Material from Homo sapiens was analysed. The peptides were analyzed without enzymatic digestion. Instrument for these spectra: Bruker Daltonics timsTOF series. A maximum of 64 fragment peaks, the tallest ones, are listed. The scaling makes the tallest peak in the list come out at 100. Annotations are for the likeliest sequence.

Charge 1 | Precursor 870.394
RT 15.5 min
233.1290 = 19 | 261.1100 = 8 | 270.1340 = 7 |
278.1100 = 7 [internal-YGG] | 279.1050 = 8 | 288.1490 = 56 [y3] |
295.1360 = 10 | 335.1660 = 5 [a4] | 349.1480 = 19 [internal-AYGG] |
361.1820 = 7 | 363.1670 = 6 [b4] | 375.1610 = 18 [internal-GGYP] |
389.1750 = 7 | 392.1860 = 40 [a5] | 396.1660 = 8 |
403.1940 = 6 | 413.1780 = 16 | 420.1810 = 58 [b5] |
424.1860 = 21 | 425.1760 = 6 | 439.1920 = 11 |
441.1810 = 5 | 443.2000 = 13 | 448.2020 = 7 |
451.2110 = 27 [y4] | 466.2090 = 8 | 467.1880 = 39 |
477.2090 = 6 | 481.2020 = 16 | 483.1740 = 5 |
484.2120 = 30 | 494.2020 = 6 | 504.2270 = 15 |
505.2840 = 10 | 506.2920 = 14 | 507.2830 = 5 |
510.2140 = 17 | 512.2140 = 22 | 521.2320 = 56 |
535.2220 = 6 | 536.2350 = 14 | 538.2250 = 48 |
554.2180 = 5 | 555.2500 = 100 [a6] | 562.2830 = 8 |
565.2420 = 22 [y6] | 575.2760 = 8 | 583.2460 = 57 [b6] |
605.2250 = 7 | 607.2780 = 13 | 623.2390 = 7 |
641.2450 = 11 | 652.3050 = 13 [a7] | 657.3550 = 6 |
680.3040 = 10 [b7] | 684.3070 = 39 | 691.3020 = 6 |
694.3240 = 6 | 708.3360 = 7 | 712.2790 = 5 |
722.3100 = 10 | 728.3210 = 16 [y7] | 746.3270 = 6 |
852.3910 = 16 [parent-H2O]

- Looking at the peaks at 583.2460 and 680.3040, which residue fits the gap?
  The match is proline (P): gap 97.0580, residue mass 97.0528.

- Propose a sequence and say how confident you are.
  AAYGGYPTA (0.99)

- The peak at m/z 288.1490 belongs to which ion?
  The ion y3 accounts for m/z 288.1490: the last 3 residues (PTA), charge 1+.

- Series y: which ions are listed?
  y3, y4, y6 and y7.

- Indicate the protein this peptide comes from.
  Zinc finger RNA-binding protein (ZFR, Q96KR1), residues 104 to 112.